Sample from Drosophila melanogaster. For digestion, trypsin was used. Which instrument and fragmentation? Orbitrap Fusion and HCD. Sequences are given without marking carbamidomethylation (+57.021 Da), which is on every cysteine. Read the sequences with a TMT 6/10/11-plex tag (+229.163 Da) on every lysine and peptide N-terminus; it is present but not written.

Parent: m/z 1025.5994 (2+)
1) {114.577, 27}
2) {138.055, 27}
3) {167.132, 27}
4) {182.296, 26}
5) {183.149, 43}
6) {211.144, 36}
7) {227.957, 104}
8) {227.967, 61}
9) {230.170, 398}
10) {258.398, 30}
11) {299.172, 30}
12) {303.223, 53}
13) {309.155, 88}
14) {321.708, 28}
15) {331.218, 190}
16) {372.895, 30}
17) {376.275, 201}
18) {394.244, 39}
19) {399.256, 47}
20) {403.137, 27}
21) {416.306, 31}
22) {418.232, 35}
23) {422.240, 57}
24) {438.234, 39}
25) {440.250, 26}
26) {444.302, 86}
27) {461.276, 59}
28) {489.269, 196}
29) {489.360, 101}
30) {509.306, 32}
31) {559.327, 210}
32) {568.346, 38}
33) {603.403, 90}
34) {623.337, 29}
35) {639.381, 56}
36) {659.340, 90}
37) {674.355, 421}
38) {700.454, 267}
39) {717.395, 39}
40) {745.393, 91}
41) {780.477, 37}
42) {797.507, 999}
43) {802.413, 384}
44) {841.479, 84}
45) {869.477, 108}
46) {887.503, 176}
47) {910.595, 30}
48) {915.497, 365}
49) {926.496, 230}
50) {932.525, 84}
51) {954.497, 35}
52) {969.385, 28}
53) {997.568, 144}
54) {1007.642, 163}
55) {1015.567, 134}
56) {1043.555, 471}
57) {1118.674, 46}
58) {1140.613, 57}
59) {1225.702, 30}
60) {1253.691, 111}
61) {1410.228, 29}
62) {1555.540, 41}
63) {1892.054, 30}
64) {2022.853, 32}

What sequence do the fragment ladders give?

From precursor m/z 1025.5994 and charge 2+, the neutral mass comes to 2049.184 Da.

y series (read from the C-terminus; start 19.018, water plus a proton):
y1 376.275: +357.257 = K(+229.16)
y2 489.360: +113.085 = L/I
y3 603.403: +114.043 = N
y4 700.454: +97.051 = P
y5 797.507: +97.053 = P
y6 910.595: +113.088 = L/I
y7 1007.642: +97.047 = P
From the final y ion to the full peptide (MH+): 1042.55 = a gap of unknown composition

The b series is read from the N-terminus and starts from a proton (1.007):
b1 331.218: +330.211 = T with the terminal +229.16
b2 444.302: +113.084 = L/I
b3 559.327: +115.025 = D
b4 674.355: +115.028 = D
b5 745.393: +71.038 = A
b6 802.413: +57.020 = G
b7 915.497: +113.084 = L/I
b8 1043.555: +128.058 = Q
b9 1140.613: +97.058 = P
b10 1253.691: +113.078 = L/I

For the matched peptide, TIDDAGLQPLPPNLK, the calculated mass is 2049.188 Da. The masses do not tell L from I, so that choice is not read from the ladders.

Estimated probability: 99%
Annotation:
- 797.507: y5+
- 1043.555: b8+
- 674.355: b4+
- 230.170: whole tag
- 802.413: b6+
- 915.497: b7+
- 700.454: y4+
- 559.327: b3+
- 376.275: y1+
- 331.218: b1+
- 887.503: a7+
- 1007.642: y7+
- 1015.567: a8+
- 1253.691: b10+
- 489.360: y2+
- 745.393: b5+
- 603.403: y3+
- 309.155: PPN internal
- 444.302: b2+
- 1140.613: b9+
- 422.240: LPPN internal
- 303.223: a1+
- 1118.674: y8-NH3+
- 183.149: PL-CO internal
- 717.395: a5+
- 780.477: y5-NH3+
- 211.144: PL internal
- 416.306: a2+
- 910.595: y6+
- 299.172: GLQ internal
- 1225.702: a10+